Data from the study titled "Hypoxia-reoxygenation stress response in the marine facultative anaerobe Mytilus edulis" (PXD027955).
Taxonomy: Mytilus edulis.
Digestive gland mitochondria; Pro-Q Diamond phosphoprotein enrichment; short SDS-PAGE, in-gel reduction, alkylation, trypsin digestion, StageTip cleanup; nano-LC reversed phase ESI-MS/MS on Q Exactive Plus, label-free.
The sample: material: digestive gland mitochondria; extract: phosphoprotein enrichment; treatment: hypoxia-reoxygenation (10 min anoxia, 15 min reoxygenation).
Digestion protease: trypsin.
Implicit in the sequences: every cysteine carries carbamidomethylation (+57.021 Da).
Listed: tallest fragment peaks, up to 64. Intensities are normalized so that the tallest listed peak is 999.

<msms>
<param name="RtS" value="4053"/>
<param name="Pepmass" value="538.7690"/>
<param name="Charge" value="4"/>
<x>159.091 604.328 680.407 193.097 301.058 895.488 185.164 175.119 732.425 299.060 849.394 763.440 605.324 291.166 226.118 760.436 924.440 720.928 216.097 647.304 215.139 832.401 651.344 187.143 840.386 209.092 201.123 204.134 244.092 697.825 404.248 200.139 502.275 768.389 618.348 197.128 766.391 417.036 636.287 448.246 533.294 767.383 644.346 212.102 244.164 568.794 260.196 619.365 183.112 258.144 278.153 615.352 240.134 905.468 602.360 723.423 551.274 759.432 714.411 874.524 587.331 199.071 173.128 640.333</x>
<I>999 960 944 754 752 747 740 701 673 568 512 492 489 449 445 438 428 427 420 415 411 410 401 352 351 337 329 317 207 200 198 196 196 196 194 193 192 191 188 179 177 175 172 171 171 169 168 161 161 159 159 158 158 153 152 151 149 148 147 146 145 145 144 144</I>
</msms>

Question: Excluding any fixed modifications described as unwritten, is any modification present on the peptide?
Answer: No, nothing to report.

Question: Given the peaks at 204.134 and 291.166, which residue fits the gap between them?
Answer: Observed 87.032, residue mass 87.032, matched to serine (S).

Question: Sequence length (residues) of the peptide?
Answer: 18 residues in total.

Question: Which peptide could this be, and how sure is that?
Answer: VINKEEDENWYKAELSGK (high, 99%)

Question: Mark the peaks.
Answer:
159.09: immonium W
604.33: y6+
895.49: y8+
185.16: a2+
732.43: y7+
291.17: y3+
647.30: y16+++
840.39: y14-H2O++
204.13: y2+
404.25: y4+
448.25: y8++
533.29: y5+
258.14: y5-H2O++
714.41: y7-H2O+

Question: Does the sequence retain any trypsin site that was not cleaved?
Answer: The enzyme failed to cut after K4 and K12, giving a count of 2.

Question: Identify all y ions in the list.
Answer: y2, y3, y4, y5, y6, y7, y8 and y16.

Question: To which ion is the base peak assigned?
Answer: m/z 159.091 is due to immonium W, that is, the immonium ion of tryptophan.